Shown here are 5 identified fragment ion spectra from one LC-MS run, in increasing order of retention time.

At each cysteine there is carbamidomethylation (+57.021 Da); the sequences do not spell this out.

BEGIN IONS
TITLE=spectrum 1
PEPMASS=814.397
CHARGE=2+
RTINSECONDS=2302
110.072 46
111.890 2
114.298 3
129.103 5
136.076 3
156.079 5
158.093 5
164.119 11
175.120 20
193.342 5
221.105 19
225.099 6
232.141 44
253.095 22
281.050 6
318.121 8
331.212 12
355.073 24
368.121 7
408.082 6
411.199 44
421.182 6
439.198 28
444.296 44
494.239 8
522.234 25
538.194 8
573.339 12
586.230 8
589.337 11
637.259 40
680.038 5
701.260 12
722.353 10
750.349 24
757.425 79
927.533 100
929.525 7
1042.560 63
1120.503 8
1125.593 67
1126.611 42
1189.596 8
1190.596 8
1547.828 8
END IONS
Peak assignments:
* 175.120 = y(1) +R
* 232.141 = y(2) +G
* 331.212 = y(3) +V
* 444.296 = y(4) +L
* 573.339 = y(5) +E
* 757.425 = y(7) +PS
* 927.533 = y(9) +LG
* 1042.560 = y(10) +D
* 1189.596 = y(11) +M(ox)
* 439.198 = b(4)
* 586.230 = b(5) +M(ox)
* 701.260 = b(6) +D
* 158.093 = y(1)-NH3
* 1125.593 = y(11)-CH4SO
* 421.182 = b(4)-H2O
* 522.234 = b(5)-CH4SO
* 637.259 = b(6)-CH4SO
* 750.349 = b(7)-CH4SO
* 1120.503 = b(11)-CH4SO
* 411.199 = a(4)
* 225.099 = internal DH-CO
* 253.095 = internal DH
* 110.072 = H immonium
* 1190.596 = y(11)+i
Proposed sequence: VSDHM(ox)DLGPSELVGR (very high)
Modifications: oxidation on M5; Calculated mass: 1626.7672 Da

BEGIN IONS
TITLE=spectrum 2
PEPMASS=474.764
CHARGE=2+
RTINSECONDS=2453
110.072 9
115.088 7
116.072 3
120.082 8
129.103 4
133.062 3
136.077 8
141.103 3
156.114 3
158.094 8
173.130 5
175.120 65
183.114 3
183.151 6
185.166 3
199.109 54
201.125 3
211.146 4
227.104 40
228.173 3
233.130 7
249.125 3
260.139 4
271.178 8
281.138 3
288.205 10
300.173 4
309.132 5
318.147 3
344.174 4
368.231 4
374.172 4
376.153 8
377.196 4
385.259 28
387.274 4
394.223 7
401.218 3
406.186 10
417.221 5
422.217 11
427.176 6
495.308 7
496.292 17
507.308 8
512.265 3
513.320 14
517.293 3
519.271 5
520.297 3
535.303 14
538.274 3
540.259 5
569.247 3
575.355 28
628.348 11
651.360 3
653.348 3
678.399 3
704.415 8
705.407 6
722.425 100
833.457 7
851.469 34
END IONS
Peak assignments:
* 175.120 = y(1) +R
* 288.205 = y(2) +I
* 387.274 = y(3) +V
* 575.355 = y(5) +TS
* 722.425 = y(6) +F
* 851.469 = y(7) +E
* 227.104 = b(2) +PE
* 374.172 = b(3) +F
* 158.094 = y(1)-NH3
* 271.178 = y(2)-NH3
* 704.415 = y(6)-H2O
* 833.457 = y(7)-H2O
* 199.109 = a(2)
* 249.125 = internal FT
* 120.082 = F immonium
Proposed sequence: PEFTSVIR (very high)
Modifications: none; Calculated mass: 947.5076 Da

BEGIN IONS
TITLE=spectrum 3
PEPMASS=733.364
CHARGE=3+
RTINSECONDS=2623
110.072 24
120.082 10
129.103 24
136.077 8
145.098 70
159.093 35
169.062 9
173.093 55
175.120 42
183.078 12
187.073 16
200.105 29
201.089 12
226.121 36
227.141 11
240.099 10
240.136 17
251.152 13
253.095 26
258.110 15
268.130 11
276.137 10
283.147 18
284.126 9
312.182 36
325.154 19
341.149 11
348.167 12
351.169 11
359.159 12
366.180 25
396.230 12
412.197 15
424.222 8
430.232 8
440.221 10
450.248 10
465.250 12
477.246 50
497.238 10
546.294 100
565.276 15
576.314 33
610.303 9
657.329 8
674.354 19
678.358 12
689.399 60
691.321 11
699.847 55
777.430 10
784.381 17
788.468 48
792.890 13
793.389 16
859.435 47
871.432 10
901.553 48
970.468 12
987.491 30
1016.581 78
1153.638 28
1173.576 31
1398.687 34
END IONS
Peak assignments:
* 175.120 = y(1) +R
* 312.182 = y(2) +H
* 546.294 = y(4) +PH
* 674.354 = y(5) +Q
* 859.435 = y(7) +GQ
* 987.491 = y(8) +Q
* 1173.576 = y(9) +W
* 1398.687 = y(11) +PQ
* 699.847 = y(11)^2
* 792.890 = y(12)^2 +W
* 173.093 = b(2) +TA
* 359.159 = b(4) +EG
* 657.329 = y(5)-NH3
* 970.468 = y(8)-NH3
* 784.381 = y(12)-NH3^2
* 284.126 = b(3)-H2O
* 341.149 = b(4)-H2O
* 440.221 = b(5)-H2O
* 497.238 = b(6)-H2O
* 145.098 = a(2)
* 169.062 = internal EG-H2O
* 183.078 = internal AE-H2O
* 187.073 = internal EG
* 201.089 = internal AE
* 226.121 = internal PQ
* 240.099 = internal AEG-H2O
* 258.110 = internal AEG
* 110.072 = H immonium
* 159.093 = W immonium
* 793.389 = y(12)^2+i
Proposed sequence: TAEGVGVWPQWQGQQPHHR (very high)
Modifications: none; Calculated mass: 2197.0566 Da

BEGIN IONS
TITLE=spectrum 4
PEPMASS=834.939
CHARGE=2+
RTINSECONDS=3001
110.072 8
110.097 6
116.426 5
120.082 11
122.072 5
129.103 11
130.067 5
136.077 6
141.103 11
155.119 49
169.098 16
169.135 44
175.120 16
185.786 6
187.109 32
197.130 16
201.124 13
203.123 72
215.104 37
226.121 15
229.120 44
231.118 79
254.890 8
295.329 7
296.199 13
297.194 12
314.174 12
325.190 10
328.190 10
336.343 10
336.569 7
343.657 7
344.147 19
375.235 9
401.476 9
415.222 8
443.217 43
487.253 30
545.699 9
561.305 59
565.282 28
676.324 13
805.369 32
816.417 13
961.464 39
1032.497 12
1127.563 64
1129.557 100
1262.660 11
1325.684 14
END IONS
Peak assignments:
* 175.120 = y(1) +R
* 375.235 = y(3) +TV
* 561.305 = y(5) +GQ(deam)
* 676.324 = y(6) +D
* 805.369 = y(7) +E
* 961.464 = y(9) +GV
* 1032.497 = y(10) +A
* 1129.557 = y(11) +P
* 565.282 = y(11)^2
* 1325.684 = y(13) +PV
* 231.118 = b(2) +VM
* 487.253 = y(4)-NH3
* 203.123 = a(2)
* 141.103 = internal PA-CO
* 169.098 = internal PA
* 169.135 = internal PV-CO
* 197.130 = internal PV
* 201.124 = internal TV
* 226.121 = internal PAG
* 229.120 = internal VE
* 325.190 = internal VPAG
* 344.147 = internal VED
Proposed sequence: VMIPVPAGVEDGQ(deam)TVR (very high)
Modifications: deamidation on Q13; Calculated mass: 1667.8553 Da

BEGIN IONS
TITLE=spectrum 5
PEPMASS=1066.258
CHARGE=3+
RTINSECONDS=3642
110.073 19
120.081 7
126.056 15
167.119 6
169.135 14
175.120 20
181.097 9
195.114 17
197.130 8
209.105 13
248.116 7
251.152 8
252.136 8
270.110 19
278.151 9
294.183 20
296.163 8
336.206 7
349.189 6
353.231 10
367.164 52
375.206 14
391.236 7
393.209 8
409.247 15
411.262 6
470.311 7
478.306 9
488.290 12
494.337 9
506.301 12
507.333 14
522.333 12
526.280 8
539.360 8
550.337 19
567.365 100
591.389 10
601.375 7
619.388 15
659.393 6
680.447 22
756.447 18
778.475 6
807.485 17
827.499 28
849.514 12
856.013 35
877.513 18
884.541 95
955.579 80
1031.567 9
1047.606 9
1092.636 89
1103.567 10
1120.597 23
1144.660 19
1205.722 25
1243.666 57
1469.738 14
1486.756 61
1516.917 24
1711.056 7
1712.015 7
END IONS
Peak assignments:
* 175.120 = y(1) +R
* 470.311 = y(4) +PVV
* 567.365 = y(5) +P
* 680.447 = y(6) +L
* 884.541 = y(8) +GF
* 955.579 = y(9) +A
* 1092.636 = y(10) +H
* 1205.722 = y(11) +L
* 1516.917 = y(14) +PTL
* 807.485 = y(15)^2 +P
* 856.013 = y(16)^2 +P
* 1120.597 = b(10)
* 1486.756 = b(14)
* 550.337 = y(5)-NH3
* 1103.567 = b(10)-NH3
* 1469.738 = b(14)-NH3
* 167.119 = internal PP-CO
* 169.135 = internal PV-CO
* 195.114 = internal PP
* 197.130 = internal PV
* 209.105 = internal HA
* 251.152 = internal LH
* 252.136 = internal PPG
* 270.110 = internal PGD
* 278.151 = internal PPT-H2O
* 294.183 = internal PPV
* 296.163 = internal PPT
* 353.231 = internal PVR
* 367.164 = internal PPGD
* 409.247 = internal PPTL
* 506.301 = internal PPPTL
* 522.333 = internal PPTLL
* 619.388 = internal PPPTLL
* 659.393 = internal PPTLLH
* 110.073 = H immonium
* 120.081 = F immonium
Proposed sequence: QDPVRPWGLAPPGDPPPTLLHAGFLPPVVR (high)
Modifications: none; Calculated mass: 3195.7346 Da

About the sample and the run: Origin (species): Homo sapiens. For digestion, trypsin was used. Fragmented by HCD.